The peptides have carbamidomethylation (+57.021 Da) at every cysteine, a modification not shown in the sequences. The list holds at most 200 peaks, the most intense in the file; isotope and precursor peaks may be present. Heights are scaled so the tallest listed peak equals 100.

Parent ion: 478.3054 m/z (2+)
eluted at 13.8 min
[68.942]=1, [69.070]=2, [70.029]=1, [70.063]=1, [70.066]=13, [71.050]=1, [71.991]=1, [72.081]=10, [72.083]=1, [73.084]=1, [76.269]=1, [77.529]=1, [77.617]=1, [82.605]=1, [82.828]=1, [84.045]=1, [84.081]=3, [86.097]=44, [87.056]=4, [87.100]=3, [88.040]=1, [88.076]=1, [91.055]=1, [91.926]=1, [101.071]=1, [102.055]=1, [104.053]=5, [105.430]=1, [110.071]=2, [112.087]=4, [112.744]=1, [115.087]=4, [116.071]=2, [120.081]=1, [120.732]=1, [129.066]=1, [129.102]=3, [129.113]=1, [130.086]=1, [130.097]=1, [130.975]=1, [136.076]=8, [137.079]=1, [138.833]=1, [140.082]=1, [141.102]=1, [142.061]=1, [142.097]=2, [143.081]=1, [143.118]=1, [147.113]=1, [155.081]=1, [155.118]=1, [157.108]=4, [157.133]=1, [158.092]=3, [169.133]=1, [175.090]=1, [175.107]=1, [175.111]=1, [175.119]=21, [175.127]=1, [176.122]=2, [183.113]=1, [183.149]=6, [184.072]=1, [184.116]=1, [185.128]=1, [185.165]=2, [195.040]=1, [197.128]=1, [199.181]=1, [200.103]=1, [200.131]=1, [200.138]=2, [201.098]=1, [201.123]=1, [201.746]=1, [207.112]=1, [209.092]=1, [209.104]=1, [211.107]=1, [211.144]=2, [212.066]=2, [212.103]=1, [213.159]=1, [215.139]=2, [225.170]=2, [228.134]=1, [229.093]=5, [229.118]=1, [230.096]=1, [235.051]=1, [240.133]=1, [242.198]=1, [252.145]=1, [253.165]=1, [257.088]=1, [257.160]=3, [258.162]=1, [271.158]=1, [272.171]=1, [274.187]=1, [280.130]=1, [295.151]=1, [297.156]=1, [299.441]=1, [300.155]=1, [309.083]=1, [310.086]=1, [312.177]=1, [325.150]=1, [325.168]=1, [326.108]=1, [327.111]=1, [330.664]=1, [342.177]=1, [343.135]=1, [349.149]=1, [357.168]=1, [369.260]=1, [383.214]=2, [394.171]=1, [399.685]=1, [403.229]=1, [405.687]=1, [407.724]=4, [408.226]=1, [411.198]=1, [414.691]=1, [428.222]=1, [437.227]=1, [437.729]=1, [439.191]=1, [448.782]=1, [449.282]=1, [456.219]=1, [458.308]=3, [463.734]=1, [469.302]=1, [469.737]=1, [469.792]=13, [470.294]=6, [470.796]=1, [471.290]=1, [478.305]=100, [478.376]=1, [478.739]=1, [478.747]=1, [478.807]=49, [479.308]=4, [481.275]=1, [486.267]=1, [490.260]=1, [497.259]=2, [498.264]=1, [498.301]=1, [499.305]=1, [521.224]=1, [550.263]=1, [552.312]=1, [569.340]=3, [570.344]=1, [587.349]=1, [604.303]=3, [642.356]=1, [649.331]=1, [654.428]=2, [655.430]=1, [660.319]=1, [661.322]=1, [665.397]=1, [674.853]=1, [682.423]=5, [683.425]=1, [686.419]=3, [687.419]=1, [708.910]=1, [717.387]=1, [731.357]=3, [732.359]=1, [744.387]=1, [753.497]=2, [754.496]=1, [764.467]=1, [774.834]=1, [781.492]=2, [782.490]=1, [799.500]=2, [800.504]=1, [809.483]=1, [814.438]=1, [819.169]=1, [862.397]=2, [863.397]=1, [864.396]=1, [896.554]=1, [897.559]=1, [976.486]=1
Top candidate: RIVEAIVR (99%)
Mods: none | Chemical formula: C42H78N14O11 | Monoisotopic mass: 954.5974 Da | Error: -1.3 ppm | Explained intensity: 57% | Backbone bonds with an ion: 7 of 7 | Stretches of unproven order: none
Marked peaks: 72.081 immonium V | 73.084 immonium V isotope | 84.045 immonium E-H2O | 86.097 immonium L/I | 87.100 immonium L/I isotope | 102.055 immonium E | 112.087 immonium R-NH3 | 129.113 a1 | 157.108 y1-H2O | 157.133 internal-AI-CO | 158.092 y1-NH3 | 175.119 y1 | 176.122 y1 isotope | 185.128 internal-AI | 185.165 internal-IV-CO | 201.123 internal-VE-CO | 211.107 internal-VE-H2O | 213.159 internal-IV | 229.118 internal-VE | 242.198 a2 | 253.165 b2-NH3 | 257.160 y2-NH3 | 258.162 y2-NH3 isotope | 274.187 y2 | 300.155 internal-VEA | 369.260 b3 | 458.308 y4 | 469.302 precursor-H2O 2+ | 469.792 precursor-NH3 2+ | 470.294 precursor-NH3 2+ isotope | 470.796 precursor-NH3 2+ 2nd isotope | 478.305 precursor 2+ | 481.275 b4-NH3 | 498.301 b4 | 499.305 b4 isotope | 552.312 b5-NH3 | 569.340 b5 | 570.344 b5 isotope | 587.349 y5 | 654.428 a6 | 655.430 a6 isotope | 665.397 b6-NH3 | 682.423 b6 | 683.425 b6 isotope | 686.419 y6 | 687.419 y6 isotope | 753.497 a7 | 754.496 a7 isotope | 764.467 b7-NH3 | 781.492 b7 | 782.490 b7 isotope | 799.500 y7 | 800.504 y7 isotope
Probable co-eluting peptide: INNNIMAYNAHR, 3+, precursor 477.57. Ions: 228.134 b2 | 312.177 y2 | 342.177 b3 | 383.214 y3 | 456.219 b4 | 497.259 y4 | 660.319 y5 | 731.357 y6 | 862.397 y7

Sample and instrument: The sample: organism: SEM1b microbial consortium (Ruminiclostridium thermocellum, Coprothermobacter proteolyticus, Methanothermobacter thermautotrophicus and others); material: cells from culture; medium: spruce cellulose medium; time: 13 h. The enzyme used for digestion was trypsin. The peptide ions were fragmented by HCD; the mass spectrometer was Q Exactive.